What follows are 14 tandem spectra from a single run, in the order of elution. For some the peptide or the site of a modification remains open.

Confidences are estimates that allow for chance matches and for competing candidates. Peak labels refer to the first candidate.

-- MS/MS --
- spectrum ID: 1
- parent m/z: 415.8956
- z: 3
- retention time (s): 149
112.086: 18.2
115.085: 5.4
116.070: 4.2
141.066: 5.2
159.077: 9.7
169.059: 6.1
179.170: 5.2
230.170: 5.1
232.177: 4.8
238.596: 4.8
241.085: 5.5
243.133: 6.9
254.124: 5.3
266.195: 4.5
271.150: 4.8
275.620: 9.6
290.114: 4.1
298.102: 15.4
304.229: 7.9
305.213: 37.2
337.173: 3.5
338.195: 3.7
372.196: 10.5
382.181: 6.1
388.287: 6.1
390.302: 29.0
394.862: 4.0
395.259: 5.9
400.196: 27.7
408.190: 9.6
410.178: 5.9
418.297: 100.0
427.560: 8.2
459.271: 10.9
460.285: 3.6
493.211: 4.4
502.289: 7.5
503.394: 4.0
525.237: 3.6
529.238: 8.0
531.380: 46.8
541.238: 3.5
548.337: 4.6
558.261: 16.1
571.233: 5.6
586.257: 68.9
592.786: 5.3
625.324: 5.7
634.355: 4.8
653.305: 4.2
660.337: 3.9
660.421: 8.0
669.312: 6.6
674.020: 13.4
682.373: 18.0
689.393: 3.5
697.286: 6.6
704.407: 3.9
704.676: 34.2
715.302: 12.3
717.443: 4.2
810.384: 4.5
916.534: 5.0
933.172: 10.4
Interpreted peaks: none
Putative peptide: not identified

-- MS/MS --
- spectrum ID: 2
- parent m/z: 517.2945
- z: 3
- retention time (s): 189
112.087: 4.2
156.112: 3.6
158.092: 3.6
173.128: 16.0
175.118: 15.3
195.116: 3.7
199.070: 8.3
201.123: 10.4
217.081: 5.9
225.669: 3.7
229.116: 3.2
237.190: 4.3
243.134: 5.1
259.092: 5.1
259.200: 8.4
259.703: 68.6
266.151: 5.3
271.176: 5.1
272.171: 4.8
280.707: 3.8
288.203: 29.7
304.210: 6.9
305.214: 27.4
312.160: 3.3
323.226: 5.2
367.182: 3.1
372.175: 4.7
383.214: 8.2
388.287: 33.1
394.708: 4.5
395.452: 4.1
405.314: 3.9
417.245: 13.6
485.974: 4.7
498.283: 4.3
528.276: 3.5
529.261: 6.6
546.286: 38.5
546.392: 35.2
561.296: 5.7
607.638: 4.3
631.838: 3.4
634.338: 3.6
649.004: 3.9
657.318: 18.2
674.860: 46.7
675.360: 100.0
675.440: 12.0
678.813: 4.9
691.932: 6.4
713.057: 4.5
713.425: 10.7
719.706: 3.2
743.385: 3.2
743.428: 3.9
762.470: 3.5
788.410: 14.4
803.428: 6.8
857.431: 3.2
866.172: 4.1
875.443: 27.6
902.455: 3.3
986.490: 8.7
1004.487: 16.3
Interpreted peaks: 546.286 = y4; 546.392 = b2; 288.203 = y2; 875.443 = y7; 305.214 = whole tag; 657.318 = y5-H2O; 1004.487 = y8; 175.118 = y1; 788.410 = y6; 417.245 = y3; 675.440 = b3; 986.490 = y8-H2O; 529.261 = y4-NH3; 271.176 = y2-NH3; 372.175 = int. LEE; 394.708 = y6²⁺; 112.087 = immonium R-NH3; 405.314 = a1; 158.092 = y1-NH3; 762.470 = b4; 528.276 = y4-H2O; 631.838 = b8²⁺; 857.431 = y7-H2O
Putative peptide: K(+304.21)IESLEEEIR (confidence 0.90); (+304.21)-KIESLEEEIR (confidence 0.05)
Localization is not certain.

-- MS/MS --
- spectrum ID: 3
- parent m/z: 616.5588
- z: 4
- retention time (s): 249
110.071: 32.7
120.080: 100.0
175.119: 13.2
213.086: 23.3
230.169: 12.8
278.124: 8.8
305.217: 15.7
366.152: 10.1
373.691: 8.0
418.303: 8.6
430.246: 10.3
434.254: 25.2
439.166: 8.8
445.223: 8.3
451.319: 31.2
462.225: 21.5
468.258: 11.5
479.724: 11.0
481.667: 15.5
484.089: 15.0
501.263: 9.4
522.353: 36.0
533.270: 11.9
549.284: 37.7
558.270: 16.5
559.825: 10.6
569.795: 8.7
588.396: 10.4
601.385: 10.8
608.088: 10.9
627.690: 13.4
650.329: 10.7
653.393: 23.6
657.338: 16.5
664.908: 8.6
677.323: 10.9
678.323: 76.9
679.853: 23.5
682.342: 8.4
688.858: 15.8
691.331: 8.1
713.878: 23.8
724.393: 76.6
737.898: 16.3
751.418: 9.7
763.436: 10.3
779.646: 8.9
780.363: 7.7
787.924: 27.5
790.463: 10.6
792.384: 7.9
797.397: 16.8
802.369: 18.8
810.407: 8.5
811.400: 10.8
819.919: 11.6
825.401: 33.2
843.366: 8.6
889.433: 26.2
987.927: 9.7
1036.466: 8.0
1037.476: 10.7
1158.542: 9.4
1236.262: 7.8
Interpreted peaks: 120.080 = immonium F; 678.323 = b3; 549.284 = b2; 522.353 = y2; 825.401 = b4; 110.071 = immonium H; 451.319 = y1; 434.254 = b1; 713.878 = y10²⁺; 653.393 = y3; 213.086 = int. PD; 797.397 = a4; 657.338 = y9²⁺; 819.919 = y12²⁺; 677.323 = y15³⁺; 811.400 = y12-NH3²⁺; 1037.476 = b6; 650.329 = a3; 790.463 = y4; 366.152 = int. HNN; 501.263 = y6-NH3²⁺; 569.795 = y7-NH3²⁺; 780.363 = b11²⁺
Putative peptide: (+304.21)-EDEFPDLSAHNNHMAK(+304.21) (confidence 0.99)

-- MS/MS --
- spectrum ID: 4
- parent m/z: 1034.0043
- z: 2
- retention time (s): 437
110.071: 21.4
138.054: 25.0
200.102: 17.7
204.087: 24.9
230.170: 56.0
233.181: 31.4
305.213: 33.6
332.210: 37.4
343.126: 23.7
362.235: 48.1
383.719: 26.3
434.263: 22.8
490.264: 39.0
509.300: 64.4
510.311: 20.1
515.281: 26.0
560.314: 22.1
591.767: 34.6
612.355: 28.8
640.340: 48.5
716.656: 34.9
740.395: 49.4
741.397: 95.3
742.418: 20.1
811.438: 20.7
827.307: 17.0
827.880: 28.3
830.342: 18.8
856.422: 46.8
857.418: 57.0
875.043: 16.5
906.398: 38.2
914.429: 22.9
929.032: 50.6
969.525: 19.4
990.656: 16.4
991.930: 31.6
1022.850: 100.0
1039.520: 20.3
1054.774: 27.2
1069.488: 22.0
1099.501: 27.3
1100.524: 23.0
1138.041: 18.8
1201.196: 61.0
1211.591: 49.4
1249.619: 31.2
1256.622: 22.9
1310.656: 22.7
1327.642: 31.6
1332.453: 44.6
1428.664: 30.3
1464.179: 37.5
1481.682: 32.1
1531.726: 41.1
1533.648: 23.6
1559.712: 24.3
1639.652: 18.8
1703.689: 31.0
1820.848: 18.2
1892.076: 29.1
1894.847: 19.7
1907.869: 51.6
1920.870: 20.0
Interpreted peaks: 741.397 = b4; 509.300 = b2; 1211.591 = y8; 740.395 = y3; 640.340 = b3; 362.235 = b1; 856.422 = b5; 305.213 = whole tag; 1327.642 = b10; 612.355 = a3; 1099.501 = b8
Putative peptide: (+304.21)-GFMTN(+0.98)GADIDEC(+57.02)K(+304.21) (confidence 0.99)

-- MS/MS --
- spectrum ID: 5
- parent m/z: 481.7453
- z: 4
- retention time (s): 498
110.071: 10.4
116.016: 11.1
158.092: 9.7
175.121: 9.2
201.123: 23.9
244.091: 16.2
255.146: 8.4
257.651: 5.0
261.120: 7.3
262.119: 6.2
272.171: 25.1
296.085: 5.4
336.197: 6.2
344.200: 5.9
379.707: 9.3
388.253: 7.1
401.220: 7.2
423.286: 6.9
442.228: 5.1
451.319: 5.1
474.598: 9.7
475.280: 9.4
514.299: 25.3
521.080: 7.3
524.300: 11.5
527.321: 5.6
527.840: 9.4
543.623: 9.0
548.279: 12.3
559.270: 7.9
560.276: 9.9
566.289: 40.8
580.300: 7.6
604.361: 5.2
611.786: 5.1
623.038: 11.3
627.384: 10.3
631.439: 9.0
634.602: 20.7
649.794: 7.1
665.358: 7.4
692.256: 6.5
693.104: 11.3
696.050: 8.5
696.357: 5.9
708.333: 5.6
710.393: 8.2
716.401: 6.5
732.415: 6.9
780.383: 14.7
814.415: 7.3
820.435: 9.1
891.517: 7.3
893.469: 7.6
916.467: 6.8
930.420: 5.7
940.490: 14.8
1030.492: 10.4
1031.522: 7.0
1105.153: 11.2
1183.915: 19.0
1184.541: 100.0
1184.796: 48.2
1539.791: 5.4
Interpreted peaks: 566.289 = b2; 514.299 = y4; 272.171 = y2; 780.383 = b4; 548.279 = b2-H2O; 1030.492 = y8; 627.384 = y5; 158.092 = y1-NH3; 175.121 = y1; 255.146 = y2-NH3; 893.469 = b5; 665.358 = b3; 401.220 = y3; 916.467 = y7; 442.228 = int. VDIN; 257.651 = y4²⁺
Putative peptide: (+304.21)-TC(+57.02)VDINEC(+57.02)LLEPR isolated at M+1 (confidence 0.99)

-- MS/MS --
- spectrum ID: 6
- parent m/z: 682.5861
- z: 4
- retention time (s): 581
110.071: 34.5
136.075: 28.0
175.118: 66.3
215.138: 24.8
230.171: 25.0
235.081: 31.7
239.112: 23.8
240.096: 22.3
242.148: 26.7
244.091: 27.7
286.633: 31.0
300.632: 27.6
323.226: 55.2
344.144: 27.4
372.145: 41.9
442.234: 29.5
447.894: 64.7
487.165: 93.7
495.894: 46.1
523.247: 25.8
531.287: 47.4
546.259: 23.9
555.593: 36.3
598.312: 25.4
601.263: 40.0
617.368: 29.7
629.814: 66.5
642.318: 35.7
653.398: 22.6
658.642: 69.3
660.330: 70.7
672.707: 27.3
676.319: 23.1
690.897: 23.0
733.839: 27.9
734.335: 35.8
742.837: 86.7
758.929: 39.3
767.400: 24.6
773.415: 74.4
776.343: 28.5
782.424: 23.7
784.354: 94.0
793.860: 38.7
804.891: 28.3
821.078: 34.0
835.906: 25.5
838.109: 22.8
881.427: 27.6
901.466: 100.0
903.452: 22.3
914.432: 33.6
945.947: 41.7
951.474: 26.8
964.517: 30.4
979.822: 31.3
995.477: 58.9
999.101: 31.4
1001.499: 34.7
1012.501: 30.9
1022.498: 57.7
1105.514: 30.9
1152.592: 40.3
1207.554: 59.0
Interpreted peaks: 901.466 = y7; 784.354 = b11-H2O²⁺; 742.837 = b10²⁺; 773.415 = y6; 660.330 = y5; 629.814 = b8²⁺; 175.118 = y1; 531.287 = y4; 734.335 = b10-H2O²⁺ isotope; 642.318 = y5-H2O; 110.071 = immonium H; 1012.501 = y8-NH3; 442.234 = y7-H2O²⁺; 136.075 = immonium Y; 733.839 = b10-H2O²⁺; 676.319 = b9-H2O²⁺
Putative peptide: (+304.21)-HNHDLSSYQ(-17.03)DTIQQLENELR (confidence 0.20); (+304.21)-HN(-17.03)HDLSSYQDTIQQLENELR (confidence 0.10); (+304.21)-HNHDLSSYQDTIQ(-17.03)QLENELR (confidence 0.10)
Localization is not certain.

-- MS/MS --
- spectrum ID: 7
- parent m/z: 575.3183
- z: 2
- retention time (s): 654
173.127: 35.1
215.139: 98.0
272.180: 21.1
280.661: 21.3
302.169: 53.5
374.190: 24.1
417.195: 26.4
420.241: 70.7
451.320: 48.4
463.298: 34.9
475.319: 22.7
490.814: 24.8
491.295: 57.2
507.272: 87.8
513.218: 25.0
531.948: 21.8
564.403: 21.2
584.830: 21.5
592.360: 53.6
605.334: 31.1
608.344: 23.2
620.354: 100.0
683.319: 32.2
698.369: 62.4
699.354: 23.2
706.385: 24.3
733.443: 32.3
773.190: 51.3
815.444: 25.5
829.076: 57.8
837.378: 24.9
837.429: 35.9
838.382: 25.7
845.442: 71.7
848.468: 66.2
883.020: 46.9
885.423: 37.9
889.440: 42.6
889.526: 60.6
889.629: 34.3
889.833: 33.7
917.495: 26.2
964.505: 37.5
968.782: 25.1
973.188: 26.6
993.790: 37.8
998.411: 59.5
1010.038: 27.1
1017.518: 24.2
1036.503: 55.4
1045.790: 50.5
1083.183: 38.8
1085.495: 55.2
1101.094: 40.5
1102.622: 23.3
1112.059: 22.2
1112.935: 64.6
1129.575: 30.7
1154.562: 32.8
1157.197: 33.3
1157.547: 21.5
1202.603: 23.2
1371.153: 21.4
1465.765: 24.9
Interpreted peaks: 620.354 = b3; 215.139 = y2-H2O; 507.272 = b2; 420.241 = b1; 848.468 = b5; 592.360 = a3; 302.169 = y3; 733.443 = b4; 417.195 = y4; 917.495 = b6
Putative peptide: (+304.21)-DSLIDS(-18.01)LT (confidence 0.55); (+304.21)-DSLIDSLT(-18.01) (confidence 0.35)
Localization is not certain.

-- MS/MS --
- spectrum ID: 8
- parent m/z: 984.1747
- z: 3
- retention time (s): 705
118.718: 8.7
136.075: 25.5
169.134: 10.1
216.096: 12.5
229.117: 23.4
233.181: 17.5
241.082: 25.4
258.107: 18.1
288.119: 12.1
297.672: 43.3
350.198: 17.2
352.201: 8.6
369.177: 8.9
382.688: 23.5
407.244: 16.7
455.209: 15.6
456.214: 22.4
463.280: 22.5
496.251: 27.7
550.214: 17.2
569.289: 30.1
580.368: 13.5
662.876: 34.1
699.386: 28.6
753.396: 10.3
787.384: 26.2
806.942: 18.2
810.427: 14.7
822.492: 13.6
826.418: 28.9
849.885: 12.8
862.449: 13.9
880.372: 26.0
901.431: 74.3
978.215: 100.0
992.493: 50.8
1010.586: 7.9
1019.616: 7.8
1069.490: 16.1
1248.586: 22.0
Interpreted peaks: 901.431 = b12²⁺; 699.386 = b3; 496.251 = b5²⁺; 787.384 = b10²⁺; 136.075 = immonium Y; 1248.586 = b7; 350.198 = b3²⁺; 550.214 = int. YEEQ; 455.209 = int. PVEE; 862.449 = b4; 822.492 = y4; 580.368 = y2
Putative peptide: (+304.21)-WAHYEEQPVEEVMPVLEEK(+304.21) (confidence 0.75)

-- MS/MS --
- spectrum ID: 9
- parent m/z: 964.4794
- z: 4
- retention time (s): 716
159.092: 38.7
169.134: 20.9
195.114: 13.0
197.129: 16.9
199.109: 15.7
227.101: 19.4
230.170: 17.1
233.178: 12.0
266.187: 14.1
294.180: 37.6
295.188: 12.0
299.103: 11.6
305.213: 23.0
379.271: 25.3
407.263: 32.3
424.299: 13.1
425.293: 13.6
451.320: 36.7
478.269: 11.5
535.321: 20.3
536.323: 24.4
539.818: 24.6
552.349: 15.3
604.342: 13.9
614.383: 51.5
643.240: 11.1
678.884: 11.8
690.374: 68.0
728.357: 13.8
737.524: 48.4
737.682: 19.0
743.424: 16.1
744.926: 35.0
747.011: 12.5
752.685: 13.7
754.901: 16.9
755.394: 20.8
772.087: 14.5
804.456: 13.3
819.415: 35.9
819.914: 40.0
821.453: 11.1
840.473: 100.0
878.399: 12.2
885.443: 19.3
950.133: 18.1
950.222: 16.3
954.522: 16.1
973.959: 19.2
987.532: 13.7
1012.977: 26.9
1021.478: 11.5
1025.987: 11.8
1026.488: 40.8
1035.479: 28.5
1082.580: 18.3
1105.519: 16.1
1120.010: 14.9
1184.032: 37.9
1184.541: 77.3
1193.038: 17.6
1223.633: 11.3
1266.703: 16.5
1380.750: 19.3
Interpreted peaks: 840.473 = y4; 1184.541 = b14²⁺ isotope; 690.374 = b6²⁺; 614.383 = y2; 737.524 = b1; 1026.488 = b12-H2O²⁺; 819.914 = b8²⁺ isotope; 159.092 = immonium W; 1184.032 = b14²⁺; 294.180 = int. PPV; 451.320 = y1; 819.415 = b8²⁺; 744.926 = y10²⁺; 407.263 = int. PPVI; 1035.479 = b12²⁺; 539.818 = b4²⁺; 305.213 = whole tag; 169.134 = int. PV-CO; 535.321 = int. PPVIQ; 227.101 = int. PE; 1082.580 = y6; 754.901 = b7²⁺; 197.129 = int. PV; 954.522 = y5; 743.424 = y3; 199.109 = int. PE-CO; 1120.010 = b13-NH3²⁺; 195.114 = int. PP
Putative peptide: (+304.21)-K(+304.21)PEDWDEEMDGEWE(-18.01)PPVIQNPEYK(+304.21) (confidence 0.30); (+304.21)-K(+304.21)PEDWDEEMD(-18.01)GEWEPPVIQNPEYK(+304.21) (confidence 0.30); (+304.21)-K(+304.21)PEDWDEEMDGE(-18.01)WEPPVIQNPEYK(+304.21) (confidence 0.25)
Localization is not certain.

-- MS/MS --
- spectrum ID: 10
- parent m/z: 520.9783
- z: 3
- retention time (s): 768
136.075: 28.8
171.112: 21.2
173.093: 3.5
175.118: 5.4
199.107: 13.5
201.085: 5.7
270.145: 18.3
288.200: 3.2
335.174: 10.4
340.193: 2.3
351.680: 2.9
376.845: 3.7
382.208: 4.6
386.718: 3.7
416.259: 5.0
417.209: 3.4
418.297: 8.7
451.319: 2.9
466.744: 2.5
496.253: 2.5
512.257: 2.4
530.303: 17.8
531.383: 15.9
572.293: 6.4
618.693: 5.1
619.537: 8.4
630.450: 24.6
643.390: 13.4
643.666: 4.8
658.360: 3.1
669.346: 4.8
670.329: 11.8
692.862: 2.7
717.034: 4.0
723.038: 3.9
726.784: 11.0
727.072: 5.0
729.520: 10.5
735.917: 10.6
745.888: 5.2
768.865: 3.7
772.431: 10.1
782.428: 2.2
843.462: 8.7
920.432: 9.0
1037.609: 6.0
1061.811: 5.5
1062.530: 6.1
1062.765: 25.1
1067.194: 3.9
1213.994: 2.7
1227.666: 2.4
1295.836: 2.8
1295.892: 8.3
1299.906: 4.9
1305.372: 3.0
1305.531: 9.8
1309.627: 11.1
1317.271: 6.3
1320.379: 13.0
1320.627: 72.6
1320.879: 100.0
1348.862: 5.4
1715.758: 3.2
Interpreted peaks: 136.075 = immonium Y; 630.450 = b3; 531.383 = b2; 729.520 = b4; 335.174 = y5²⁺; 418.297 = b1; 572.293 = y4; 175.118 = y1; 669.346 = y5
Putative peptide: (+304.21)-LLVVYPWT(-18.01)QR (confidence 0.85)

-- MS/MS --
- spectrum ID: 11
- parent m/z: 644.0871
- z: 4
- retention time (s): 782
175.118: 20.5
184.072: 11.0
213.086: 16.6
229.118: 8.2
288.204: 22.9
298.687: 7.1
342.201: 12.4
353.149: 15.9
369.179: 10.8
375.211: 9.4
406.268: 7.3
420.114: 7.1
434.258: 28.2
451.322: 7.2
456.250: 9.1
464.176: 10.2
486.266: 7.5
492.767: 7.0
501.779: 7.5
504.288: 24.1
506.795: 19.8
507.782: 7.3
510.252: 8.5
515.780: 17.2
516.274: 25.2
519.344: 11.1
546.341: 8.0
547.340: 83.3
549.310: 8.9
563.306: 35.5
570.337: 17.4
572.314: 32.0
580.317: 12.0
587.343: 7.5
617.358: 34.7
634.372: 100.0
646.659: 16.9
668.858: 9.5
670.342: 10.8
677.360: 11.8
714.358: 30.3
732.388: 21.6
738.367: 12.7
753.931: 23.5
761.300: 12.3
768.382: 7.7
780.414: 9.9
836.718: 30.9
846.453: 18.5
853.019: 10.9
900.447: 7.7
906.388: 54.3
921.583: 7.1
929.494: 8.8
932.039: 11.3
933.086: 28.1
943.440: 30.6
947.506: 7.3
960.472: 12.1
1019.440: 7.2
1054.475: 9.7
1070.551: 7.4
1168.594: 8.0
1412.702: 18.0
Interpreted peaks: 634.372 = b3; 547.340 = b2; 617.358 = y5; 943.440 = y8-NH3; 434.258 = b1; 288.204 = y2; 732.388 = y6; 175.118 = y1; 846.453 = b5; 1412.702 = y12; 213.086 = int. PD; 342.201 = int. LLD; 960.472 = y8; 519.344 = a2; 1054.475 = y9-NH3; 929.494 = b6-H2O; 229.118 = int. LD; 486.266 = y4-H2O; 1070.551 = y19²⁺; 406.268 = a1; 947.506 = b6
Putative peptide: (+304.21)-EISPDTTLLDLQ(-17.03)NNDISELR (confidence 0.55); (+304.21)-EISPDTTLLDLQN(-17.03)NDISELR (confidence 0.10); (+304.21)-EISPDTTLLDLQNN(-17.03)DISELR (confidence 0.10)
Localization is not certain.

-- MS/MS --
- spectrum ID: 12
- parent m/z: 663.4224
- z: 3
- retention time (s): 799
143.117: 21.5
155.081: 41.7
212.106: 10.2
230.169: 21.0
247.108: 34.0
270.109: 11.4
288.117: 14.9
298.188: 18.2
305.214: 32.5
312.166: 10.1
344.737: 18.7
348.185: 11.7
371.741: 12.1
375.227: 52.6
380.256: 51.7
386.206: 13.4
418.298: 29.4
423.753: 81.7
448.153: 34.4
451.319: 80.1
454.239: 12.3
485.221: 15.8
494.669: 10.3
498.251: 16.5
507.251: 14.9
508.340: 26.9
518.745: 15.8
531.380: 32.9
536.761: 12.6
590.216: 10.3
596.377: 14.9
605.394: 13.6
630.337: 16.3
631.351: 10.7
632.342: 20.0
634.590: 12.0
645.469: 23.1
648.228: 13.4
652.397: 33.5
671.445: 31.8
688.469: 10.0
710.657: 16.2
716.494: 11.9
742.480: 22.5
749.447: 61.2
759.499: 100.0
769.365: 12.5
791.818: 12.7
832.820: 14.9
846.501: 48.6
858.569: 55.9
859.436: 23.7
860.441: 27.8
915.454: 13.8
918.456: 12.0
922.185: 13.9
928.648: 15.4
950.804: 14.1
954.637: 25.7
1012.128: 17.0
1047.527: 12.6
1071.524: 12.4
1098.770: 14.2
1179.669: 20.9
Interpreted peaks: 423.753 = y6²⁺; 451.319 = y1; 749.447 = y5; 375.227 = y5²⁺; 846.501 = y6; 652.397 = y4; 531.380 = b2; 305.214 = whole tag; 418.298 = b1; 508.340 = y2; 298.188 = y3²⁺
Putative peptide: (+304.21)-LLRAVILGPPGSGK(+304.21) isolated at M+2 (confidence 0.90)

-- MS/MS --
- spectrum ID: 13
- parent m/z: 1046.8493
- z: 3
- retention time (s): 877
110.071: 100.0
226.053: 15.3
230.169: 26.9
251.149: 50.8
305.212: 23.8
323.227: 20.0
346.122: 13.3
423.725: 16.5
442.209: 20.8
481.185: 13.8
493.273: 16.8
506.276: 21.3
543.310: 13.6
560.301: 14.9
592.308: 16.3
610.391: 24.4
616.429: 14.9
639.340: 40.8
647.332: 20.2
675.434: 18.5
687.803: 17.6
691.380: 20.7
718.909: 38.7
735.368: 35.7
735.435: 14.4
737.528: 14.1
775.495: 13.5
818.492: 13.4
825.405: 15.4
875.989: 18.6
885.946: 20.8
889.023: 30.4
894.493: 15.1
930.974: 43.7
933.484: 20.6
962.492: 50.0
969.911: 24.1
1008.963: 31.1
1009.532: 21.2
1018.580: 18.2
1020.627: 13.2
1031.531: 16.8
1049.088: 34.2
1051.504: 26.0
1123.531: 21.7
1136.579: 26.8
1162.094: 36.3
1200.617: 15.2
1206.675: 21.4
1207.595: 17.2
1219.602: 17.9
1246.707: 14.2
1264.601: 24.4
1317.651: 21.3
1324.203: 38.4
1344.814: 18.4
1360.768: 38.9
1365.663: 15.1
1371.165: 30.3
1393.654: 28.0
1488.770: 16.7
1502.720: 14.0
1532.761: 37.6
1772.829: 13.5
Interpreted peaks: 110.071 = immonium H; 962.492 = b6; 1532.761 = y15; 735.368 = b4; 1008.963 = b15²⁺; 1371.165 = b23²⁺; 305.212 = whole tag; 1009.532 = y10; 493.273 = y4-H2O; 825.405 = y8; 1772.829 = y17-H2O; 346.122 = int. EES
Putative peptide: (+304.21)-SDPMVQC(+57.02)IIEESGEHIIAGAGELHLE (confidence 0.65)

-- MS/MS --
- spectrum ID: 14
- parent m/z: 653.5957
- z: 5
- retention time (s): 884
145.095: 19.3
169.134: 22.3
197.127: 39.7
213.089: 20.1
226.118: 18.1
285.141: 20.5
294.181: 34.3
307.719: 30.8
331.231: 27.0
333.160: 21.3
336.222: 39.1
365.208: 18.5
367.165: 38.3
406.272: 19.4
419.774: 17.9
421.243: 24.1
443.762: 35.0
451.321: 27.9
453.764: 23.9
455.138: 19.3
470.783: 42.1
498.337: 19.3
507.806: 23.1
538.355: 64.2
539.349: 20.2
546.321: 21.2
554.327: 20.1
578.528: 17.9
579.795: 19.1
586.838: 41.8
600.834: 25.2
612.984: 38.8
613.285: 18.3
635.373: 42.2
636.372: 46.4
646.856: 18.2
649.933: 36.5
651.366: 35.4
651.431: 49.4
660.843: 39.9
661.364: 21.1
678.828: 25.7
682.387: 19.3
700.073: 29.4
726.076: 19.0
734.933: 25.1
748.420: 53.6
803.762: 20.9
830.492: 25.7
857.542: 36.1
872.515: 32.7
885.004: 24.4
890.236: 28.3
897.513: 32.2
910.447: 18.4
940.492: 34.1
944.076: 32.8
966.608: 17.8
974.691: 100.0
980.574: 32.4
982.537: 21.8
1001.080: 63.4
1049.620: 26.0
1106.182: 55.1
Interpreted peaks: 1001.080 = y19²⁺; 635.373 = y18³⁺; 470.783 = y8²⁺; 857.542 = b6; 872.515 = y16-H2O²⁺; 700.073 = y20³⁺; 682.387 = y13²⁺; 498.337 = y4
Putative peptide: (+304.21)-IITGPAPVLPPAALR(+28.03)TPTPAGPTIMPLIR (confidence 0.35)

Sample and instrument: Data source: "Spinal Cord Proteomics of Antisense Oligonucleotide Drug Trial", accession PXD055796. The origin of the sample is Homo sapiens. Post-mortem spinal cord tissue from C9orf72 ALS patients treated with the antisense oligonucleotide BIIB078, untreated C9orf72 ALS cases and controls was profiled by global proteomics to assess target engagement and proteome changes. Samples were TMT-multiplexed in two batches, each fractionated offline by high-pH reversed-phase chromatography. Recorded for this sample: run type: fraction series; material: spinal cord tissue; extract: high-pH reversed-phase peptide fraction; fraction: 57. The digest was prepared with trypsin. The instrument in this experiment was Orbitrap Astral; ions were fragmented by HCD.